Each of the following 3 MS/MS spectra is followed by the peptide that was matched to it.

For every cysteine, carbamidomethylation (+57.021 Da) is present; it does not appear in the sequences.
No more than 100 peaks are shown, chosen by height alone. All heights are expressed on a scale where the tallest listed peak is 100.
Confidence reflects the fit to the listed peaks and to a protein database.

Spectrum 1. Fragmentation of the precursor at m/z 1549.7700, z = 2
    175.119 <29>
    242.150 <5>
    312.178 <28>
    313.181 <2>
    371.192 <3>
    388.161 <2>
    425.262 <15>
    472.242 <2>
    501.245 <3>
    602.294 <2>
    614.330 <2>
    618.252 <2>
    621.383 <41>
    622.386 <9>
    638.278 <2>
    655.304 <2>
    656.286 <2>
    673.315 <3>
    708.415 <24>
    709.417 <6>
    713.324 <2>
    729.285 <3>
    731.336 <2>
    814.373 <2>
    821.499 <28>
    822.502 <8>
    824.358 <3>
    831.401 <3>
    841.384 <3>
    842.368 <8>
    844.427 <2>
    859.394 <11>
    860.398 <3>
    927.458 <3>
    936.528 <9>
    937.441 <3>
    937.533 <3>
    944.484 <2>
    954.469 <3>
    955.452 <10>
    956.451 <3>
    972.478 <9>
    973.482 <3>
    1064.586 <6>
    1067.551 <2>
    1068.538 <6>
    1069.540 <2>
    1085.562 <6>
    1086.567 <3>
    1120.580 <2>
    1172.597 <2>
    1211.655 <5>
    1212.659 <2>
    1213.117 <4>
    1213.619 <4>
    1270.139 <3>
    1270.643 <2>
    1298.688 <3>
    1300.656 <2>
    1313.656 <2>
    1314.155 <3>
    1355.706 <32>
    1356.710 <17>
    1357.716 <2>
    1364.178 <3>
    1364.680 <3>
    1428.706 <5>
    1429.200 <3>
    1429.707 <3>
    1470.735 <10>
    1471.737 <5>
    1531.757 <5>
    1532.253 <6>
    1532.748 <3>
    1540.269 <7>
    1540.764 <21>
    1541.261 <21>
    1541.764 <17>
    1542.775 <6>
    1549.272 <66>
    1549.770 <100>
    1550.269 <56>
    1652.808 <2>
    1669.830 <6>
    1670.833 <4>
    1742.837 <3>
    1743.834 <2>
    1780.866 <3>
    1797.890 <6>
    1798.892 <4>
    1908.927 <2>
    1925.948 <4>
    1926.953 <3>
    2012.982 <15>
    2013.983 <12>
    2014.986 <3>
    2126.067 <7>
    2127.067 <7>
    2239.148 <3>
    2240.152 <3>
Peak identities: 175.12 (y1), 242.15 (b2), 312.18 (y2), 313.18 (y2+i), 371.19 (b3), 388.16 (int(SNW)), 425.26 (y3), 472.24 (b4), 501.25 (int(SNWL)), 621.38 (y5), 622.39 (y5+i), 655.30 (b6-18), 656.29 (b6-17), 673.32 (b6), 708.42 (y6), 709.42 (y6+i), 821.50 (y7), 822.50 (y7+i), 831.40 (a7), 841.38 (b7-18), 842.37 (b7-17), 859.39 (b7), 860.40 (b7+i), 936.53 (y8), 937.53 (y8+i), 944.48 (a8), 954.47 (b8-18), 955.45 (b8-17), 956.45 (b8-17+i), 972.48 (b8), 973.48 (b8+i), 1064.59 (y9), 1067.55 (b9-18), 1068.54 (b9-17), 1069.54 (b9-17+i), 1085.56 (b9), 1086.57 (b9+i), 1172.60 (b10), 1211.66 (y10), 1212.66 (y10+i), 1213.12 (y21^2), 1213.62 (y21^2+i), 1270.14 (y22^2), 1270.64 (y22^2+i), 1298.69 (y11), 1300.66 (b11), 1313.66 (y23^2), 1314.16 (y23^2+i), 1355.71 (y12), 1356.71 (y12+i), 1357.72 (y12+2i), 1364.18 (y24^2), 1364.68 (y24^2+i), 1428.71 (b12), 1429.71 (b12+i), 1470.74 (y13), 1471.74 (y13+i), 1540.27 (precursor-18^2), 1540.76 (precursor-17^2), 1541.26 (precursor-17^2+i), 1541.76 (precursor-17^2+2i), 1549.27 (precursor^2), 1549.77 (precursor^2+i), 1550.27 (precursor^2+2i), 1652.81 (y15-17), 1669.83 (y15), 1670.83 (y15+i), 1742.84 (b15), 1743.83 (b15+i), 1780.87 (y16-17), 1797.89 (y16), 1798.89 (y16+i), 1908.93 (y17-17), 1925.95 (y17), 1926.95 (y17+i), 2012.98 (y18), 2013.98 (y18+i), 2014.99 (y18+2i), 2126.07 (y19), 2127.07 (y19+i), 2239.15 (y20), 2240.15 (y20+i)
Likeliest peptide: LQETSNWLLSQQQADGSFQDLSPVIHR isolated at M+1 [90%]

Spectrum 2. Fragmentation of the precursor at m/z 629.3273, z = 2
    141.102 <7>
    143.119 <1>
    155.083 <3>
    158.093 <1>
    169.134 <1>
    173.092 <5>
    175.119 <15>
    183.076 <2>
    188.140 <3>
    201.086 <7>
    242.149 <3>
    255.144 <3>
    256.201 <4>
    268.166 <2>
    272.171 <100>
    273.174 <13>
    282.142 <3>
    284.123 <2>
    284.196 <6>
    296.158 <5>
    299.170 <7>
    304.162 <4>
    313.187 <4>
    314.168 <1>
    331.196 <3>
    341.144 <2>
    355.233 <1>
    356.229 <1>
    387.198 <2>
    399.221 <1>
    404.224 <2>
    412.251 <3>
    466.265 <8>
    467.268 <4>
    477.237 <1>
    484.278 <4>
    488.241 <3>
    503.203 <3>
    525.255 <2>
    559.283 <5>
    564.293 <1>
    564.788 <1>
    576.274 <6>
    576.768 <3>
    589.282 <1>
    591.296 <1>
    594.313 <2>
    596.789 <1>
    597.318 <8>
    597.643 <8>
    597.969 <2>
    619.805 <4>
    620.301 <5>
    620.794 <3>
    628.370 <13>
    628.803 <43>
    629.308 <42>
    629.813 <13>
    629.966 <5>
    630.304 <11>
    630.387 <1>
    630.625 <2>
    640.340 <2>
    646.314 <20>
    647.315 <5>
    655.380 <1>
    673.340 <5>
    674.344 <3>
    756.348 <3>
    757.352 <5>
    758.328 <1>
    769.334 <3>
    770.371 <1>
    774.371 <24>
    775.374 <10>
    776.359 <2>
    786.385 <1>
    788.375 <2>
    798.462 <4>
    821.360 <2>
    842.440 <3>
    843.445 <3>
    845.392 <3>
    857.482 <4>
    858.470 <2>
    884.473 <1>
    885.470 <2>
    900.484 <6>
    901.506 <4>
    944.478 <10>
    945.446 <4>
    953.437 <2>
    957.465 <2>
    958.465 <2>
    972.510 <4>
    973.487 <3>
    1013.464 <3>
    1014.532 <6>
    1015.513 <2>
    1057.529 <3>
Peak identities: 143.12 (immonium K(ac)), 158.09 (y1-17), 173.09 (a2), 175.12 (y1), 183.08 (b2-18), 201.09 (b2), 255.14 (y2-17), 256.20 (int(LK(+42.01)-28)), 272.17 (y2), 273.17 (y2+i), 284.20 (int(LK(+42.01))), 296.16 (b3-18), 299.17 (int(K(+42.01)Q)), 314.17 (b3), 355.23 (int(ALK(+42.01))), 387.20 (y3), 466.27 (b4-18), 467.27 (b4-18+i), 484.28 (b4), 488.24 (y4), 559.28 (y5), 646.31 (y6), 647.32 (y6+i), 757.35 (y7-17), 774.37 (y7), 775.37 (y7+i), 944.48 (y8)
Likeliest peptide: EALK(+42.01)QSATDPR [99%]

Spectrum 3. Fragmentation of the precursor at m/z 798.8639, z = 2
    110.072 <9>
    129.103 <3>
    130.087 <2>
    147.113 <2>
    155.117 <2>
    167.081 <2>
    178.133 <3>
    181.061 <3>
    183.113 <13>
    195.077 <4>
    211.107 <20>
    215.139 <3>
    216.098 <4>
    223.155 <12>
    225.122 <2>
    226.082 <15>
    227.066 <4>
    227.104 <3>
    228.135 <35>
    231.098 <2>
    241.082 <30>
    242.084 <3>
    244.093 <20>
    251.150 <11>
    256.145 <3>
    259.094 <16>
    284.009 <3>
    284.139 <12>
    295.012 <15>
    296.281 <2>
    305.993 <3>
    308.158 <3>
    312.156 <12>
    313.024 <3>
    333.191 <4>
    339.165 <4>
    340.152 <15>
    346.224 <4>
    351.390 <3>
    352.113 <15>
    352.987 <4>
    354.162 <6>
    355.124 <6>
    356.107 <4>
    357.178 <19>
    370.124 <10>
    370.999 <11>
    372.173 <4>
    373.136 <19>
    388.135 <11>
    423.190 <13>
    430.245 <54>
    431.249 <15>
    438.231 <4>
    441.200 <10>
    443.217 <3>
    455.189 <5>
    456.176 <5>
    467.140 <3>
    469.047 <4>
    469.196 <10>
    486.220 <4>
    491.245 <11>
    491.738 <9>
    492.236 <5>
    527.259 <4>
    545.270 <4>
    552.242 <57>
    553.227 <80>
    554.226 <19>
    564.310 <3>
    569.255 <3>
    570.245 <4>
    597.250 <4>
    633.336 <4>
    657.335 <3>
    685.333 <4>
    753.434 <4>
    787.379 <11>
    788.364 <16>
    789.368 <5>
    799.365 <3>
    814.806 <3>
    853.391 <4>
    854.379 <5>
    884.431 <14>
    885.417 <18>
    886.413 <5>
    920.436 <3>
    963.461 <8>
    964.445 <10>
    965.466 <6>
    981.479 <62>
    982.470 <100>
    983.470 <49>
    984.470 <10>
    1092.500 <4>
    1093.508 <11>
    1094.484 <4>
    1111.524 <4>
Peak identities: 129.10 (y1-18), 130.09 (y1-17), 147.11 (y1), 211.11 (b2-17), 228.14 (b2), 244.09 (int(GGQ(+0.98))), 333.19 (y2), 339.17 (b3-18), 340.15 (b3-17), 355.12 (int(NEE-18)), 357.18 (b3), 370.12 (int(EEE-18)), 373.14 (int(NEE)), 388.14 (int(EEE)), 430.25 (y3), 431.25 (y3+i), 443.22 (y8^2), 456.18 (int(PGGQ(+0.98)D)), 469.20 (b4-17), 486.22 (b4), 491.74 (y9^2), 492.24 (y9^2+i), 527.26 (y4-18), 545.27 (y4), 553.23 (int(PPGGQ(+0.98)D)), 554.23 (int(PPGGQ(+0.98)D)+i), 597.25 (b5-18), 788.36 (y7), 789.37 (y7+i), 885.42 (y8), 886.41 (y8+i), 964.45 (y9-18), 982.47 (y9), 983.47 (y9+i), 984.47 (y9+2i), 1093.51 (y10-18), 1094.48 (y10-17), 1111.52 (y10)
Likeliest peptide: LNEEEPPGGQ(+0.98)DPWK [99%]

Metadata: Sample species: Homo sapiens. Cleavage enzyme: trypsin. How were the ions fragmented? By HCD.